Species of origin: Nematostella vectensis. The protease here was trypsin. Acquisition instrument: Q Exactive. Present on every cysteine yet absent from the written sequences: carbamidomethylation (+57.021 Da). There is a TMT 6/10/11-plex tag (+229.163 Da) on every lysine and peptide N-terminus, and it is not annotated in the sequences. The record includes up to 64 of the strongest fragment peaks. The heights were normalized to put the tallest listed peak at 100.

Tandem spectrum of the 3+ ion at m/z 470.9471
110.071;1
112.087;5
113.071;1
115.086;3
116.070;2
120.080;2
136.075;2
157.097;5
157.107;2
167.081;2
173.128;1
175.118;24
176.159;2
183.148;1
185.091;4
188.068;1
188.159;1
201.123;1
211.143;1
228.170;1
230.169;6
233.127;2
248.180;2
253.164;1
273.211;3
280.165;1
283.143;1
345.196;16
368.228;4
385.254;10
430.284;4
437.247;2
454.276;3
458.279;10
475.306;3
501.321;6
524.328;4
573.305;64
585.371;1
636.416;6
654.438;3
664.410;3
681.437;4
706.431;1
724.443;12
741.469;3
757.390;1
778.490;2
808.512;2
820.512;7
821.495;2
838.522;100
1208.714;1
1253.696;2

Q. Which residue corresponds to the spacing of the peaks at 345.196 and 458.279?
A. The spacing comes out at 113.083. That corresponds to leucine or isoleucine (L/I), residue mass 113.084.

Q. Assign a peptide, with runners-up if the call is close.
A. DLDPSLRPLR
Conf.: 99%

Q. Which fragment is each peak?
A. y7+ at 838.522, b3+ at 573.305, y1+ at 175.118, b1+ at 345.196, y6-NH3+ at 724.443, y3+ at 385.254, b2+ at 458.279, y7-H2O+ at 820.512, whole tag at 230.169, PS-CO internal at 157.097, immonium R-NH3 at 112.087, a2+ at 430.284, y3-NH3+ at 368.228, PS internal at 185.091, y4-NH3+ at 524.328, PSLR internal at 454.276, PSLRPL internal at 664.410, y6+ at 741.469, y5+ at 654.438, y7-NH3+ at 821.495, PS-H2O internal at 167.081, y1-H2O+ at 157.107, PL internal at 211.143, PL-CO internal at 183.148, SL-CO internal at 173.128, b5+ at 757.390, SL internal at 201.123

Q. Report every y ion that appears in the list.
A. y1, y3, y5, y6 and y7.